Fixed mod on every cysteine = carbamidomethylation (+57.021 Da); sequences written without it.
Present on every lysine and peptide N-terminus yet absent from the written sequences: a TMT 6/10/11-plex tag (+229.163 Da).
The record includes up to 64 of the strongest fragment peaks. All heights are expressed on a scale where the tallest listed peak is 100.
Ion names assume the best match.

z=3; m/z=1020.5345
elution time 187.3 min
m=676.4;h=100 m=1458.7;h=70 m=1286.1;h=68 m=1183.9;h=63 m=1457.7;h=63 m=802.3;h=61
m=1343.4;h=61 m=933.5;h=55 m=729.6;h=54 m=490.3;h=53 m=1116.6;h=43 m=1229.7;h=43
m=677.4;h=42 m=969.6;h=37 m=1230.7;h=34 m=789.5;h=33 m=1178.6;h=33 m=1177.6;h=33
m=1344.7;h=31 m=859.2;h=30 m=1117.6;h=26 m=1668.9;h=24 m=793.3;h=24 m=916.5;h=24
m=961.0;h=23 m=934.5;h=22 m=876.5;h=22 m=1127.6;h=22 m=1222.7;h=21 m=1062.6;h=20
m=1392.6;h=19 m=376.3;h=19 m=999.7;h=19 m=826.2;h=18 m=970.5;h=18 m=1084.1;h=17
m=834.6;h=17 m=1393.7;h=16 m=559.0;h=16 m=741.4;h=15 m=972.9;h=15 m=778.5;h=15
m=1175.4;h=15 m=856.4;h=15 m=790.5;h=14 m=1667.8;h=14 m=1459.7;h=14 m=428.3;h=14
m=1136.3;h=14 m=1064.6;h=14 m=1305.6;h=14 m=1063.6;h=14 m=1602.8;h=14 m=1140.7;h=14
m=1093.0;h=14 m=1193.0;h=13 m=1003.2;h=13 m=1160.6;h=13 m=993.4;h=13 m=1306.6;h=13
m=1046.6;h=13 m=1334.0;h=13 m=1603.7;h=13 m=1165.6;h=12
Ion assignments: 376.3 y1, 428.3 b2, 490.3 y2, 559.0 b8++, 676.4 y3, 677.4 y3 isotope, 729.6 b11++, 741.4 b5, 789.5 y4, 790.5 y4 isotope, 802.3 y12++, 834.6 b13++, 856.4 b6, 859.2 y13++, 876.5 y5, 933.5 y6, 934.5 y6 isotope, 969.6 b7, 970.5 b7 isotope, 972.9 y15++, 999.7 b16++, 1062.6 y7, 1063.6 y7 isotope, 1093.0 b18++, 1116.6 b8, 1117.6 b8 isotope, 1136.3 b19++, 1177.6 y8, 1193.0 b20++, 1229.7 b9, 1230.7 b9 isotope, 1286.1 b21++, 1305.6 y9, 1306.6 y9 isotope, 1392.6 y10, 1393.7 y10 isotope, 1457.7 b11, 1458.7 b11 isotope, 1602.8 y12, 1603.7 y12 isotope, 1667.8 b13
Likeliest peptide: VVGQQDLM(ox)INNPLSQDEGSLWNK, 99%
Modifications: oxidation on M8
Formula: C127[13C]8H217N33[15N]2O43S
Monoisotopic mass: 3058.5799 Da
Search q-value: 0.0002
Source protein: TBC1 domain family member 5 (TBC1D5, Q92609)
Taxon: Homo sapiens
Precursor neutral mass: 3058.582 Da

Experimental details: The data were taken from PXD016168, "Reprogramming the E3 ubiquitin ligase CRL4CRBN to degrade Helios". Biological source: Homo sapiens. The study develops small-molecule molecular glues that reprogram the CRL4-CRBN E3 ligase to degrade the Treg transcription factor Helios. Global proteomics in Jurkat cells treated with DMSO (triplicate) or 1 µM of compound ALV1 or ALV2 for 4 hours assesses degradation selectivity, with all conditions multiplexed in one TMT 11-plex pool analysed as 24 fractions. Recorded for this sample: run type: fraction series; strain: Jurkat; material: cells; health: T-cell acute lymphoblastic leukemia cell line; time: 4 hours; tmt channels: vehicle (DMSO) x3, ALV1 1 µM, ALV2 1 µM; fraction: 5. The protease used was trypsin. Setup: Orbitrap Fusion Lumos, CID. Expect fragment mass errors of up to 0.5 m/z.